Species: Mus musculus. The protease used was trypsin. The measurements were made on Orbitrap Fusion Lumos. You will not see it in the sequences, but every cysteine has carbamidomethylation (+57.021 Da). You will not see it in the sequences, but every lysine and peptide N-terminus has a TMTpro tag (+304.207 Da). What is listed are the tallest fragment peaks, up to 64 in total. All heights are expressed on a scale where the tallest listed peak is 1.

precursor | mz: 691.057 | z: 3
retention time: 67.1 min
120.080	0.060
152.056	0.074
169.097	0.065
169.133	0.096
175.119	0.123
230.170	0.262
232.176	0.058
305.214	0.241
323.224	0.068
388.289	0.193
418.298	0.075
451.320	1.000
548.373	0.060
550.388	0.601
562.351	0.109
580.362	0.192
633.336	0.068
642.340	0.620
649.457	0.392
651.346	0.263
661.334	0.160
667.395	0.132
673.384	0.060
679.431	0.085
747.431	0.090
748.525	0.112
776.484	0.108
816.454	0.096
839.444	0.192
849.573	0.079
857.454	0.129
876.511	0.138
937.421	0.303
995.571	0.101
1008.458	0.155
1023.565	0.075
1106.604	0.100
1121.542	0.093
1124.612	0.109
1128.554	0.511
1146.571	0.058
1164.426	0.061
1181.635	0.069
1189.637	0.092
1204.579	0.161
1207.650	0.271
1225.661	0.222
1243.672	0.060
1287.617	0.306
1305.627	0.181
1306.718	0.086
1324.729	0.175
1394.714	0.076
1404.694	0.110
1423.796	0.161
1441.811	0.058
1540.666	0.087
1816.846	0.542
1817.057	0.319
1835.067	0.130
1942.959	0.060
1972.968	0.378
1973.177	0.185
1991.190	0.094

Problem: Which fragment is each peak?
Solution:
y1+: 451.320
y2+: 550.388
y3+: 649.457
y4+: 748.525
y5+: 849.573
b5+: 937.421
b6+: 1008.458
b7+: 1121.542
b2-H2O+: 580.362
b3-H3PO4+: 667.395
b5-H3PO4+: 839.444
b7-H3PO4+: 1023.565
b8-H3PO4+: 1124.612
b8-H2O+: 1204.579
b9-H3PO4+: 1225.661
b9-H2O+: 1305.627
b10-H3PO4+: 1324.729
b10-H2O+: 1404.694
b11-H3PO4+: 1423.796
tag ion: 305.214

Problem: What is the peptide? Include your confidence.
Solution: HRS[Phospho]GDALTTVVVK - 99%

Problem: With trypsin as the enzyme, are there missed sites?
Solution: 1; cleavage was missed after R2.

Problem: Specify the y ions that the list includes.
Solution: y1, y2, y3, y4 and y5.

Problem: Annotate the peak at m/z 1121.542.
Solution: For m/z 1121.542, the assignment is b7+: the first 7 residues (HRSGDAL), charge 1+.

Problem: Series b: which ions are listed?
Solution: b5, b6 and b7.